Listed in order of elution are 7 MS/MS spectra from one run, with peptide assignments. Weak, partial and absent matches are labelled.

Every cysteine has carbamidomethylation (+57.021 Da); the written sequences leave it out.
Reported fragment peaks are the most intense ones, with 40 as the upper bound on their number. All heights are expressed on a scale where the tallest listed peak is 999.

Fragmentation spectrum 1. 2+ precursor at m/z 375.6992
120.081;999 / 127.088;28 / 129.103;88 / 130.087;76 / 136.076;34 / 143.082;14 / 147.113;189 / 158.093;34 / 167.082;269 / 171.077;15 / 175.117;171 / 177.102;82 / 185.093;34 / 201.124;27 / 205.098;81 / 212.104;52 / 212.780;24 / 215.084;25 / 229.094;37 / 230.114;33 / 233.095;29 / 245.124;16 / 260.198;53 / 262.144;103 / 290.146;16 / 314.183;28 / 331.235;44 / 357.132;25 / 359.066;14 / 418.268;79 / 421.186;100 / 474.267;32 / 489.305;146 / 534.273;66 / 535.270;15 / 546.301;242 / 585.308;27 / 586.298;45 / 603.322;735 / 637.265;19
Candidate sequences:
1. FGGNISR (prob. 30%)
Interpreted peaks:
immonium F 120.081
y1-NH3 158.093
y1 175.117
a2 177.102
int. IS 201.124
b2 205.098
int. GGN 229.094
y2-NH3 245.124
y5 546.301
y6-H2O 585.308
y6-NH3 586.298
y6 603.322

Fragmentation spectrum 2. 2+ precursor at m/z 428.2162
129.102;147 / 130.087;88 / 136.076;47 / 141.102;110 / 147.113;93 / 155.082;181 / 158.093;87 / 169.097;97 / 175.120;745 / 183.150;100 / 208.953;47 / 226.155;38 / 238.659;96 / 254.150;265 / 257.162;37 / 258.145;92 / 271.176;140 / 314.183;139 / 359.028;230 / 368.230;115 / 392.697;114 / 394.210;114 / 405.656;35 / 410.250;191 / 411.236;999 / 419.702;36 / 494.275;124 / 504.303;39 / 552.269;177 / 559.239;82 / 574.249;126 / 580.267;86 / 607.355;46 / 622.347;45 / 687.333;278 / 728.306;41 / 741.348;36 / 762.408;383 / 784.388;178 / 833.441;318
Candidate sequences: none found

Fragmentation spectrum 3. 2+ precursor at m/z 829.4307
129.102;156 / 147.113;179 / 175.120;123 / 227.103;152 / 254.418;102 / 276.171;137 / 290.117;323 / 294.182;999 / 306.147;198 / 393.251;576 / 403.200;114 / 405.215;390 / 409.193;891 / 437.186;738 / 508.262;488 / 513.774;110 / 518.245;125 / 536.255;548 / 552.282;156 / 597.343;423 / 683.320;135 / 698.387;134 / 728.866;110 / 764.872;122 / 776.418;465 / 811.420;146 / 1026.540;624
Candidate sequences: unidentified

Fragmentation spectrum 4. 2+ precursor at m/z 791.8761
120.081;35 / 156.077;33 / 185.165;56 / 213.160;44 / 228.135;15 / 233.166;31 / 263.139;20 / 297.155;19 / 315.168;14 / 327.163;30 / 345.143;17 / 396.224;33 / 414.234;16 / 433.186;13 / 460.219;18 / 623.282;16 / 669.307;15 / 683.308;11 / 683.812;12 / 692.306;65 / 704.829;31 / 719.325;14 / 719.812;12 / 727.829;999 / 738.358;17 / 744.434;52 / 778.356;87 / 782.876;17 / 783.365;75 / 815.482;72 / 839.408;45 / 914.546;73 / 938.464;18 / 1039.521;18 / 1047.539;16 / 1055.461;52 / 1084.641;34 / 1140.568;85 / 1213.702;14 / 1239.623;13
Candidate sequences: no peptide assigned

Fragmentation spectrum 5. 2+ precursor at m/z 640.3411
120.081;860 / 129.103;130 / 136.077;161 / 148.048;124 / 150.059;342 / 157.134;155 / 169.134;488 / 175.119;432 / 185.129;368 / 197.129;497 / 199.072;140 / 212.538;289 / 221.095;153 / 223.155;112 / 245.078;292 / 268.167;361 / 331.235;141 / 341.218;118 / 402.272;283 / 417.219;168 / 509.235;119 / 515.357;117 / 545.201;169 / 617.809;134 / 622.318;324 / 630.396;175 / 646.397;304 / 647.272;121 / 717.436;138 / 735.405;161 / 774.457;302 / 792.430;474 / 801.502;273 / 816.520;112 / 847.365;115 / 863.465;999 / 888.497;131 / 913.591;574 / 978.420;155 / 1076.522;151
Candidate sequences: no reliable match
Some peaks fit a peptide that may have been co-isolated: EDFNGAMLALAK/2 at m/z 640.32, with b2 245.078, y3 331.235, y4 402.272, y5 515.357, y6 646.397, y7 717.436, y8 774.457, y9 888.497

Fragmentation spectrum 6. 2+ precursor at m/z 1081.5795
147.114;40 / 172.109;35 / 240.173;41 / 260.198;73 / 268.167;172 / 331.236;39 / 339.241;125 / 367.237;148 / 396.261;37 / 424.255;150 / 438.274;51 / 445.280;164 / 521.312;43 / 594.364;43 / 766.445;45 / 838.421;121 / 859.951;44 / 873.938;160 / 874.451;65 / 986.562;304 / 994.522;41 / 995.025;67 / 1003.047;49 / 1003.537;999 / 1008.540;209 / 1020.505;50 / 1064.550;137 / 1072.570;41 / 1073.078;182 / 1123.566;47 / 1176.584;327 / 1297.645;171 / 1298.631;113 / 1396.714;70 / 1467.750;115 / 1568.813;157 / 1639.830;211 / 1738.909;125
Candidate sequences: unassigned

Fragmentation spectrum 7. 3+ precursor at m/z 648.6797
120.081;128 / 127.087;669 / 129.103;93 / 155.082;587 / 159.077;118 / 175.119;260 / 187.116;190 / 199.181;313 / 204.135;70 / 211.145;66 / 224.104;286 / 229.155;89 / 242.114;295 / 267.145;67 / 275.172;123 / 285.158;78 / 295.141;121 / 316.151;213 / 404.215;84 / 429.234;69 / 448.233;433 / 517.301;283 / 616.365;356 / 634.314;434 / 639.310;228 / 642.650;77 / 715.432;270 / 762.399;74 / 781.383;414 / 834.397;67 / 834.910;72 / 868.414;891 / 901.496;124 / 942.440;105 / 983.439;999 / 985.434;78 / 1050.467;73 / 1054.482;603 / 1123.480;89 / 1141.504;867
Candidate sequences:
1. IISDLVDADTGEVVLEAGK (prob. 90%)
Precursor mass error: +3.8 ppm
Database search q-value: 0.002
Interpreted peaks:
y1-H2O 129.103
a2 199.181
y2 204.135
y3 275.172
y4 404.215
b4 429.234
y5 517.301
y6 616.365
y7 715.432
y9 901.496
Probable co-eluting peptide: GPSADSFWSWR/2 at m/z 648.30, with b2 155.082, y1 175.119, b3 242.114, y3 448.233, y4 634.314, y5 781.383, y6 868.414, y7 983.439, y8 1054.482, y9 1141.504

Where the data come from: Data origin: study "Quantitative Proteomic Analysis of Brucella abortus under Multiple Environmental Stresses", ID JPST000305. Source organism: Brucella abortus. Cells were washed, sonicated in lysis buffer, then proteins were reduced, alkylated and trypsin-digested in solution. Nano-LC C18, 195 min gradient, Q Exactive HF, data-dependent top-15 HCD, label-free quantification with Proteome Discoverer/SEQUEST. Digest: trypsin.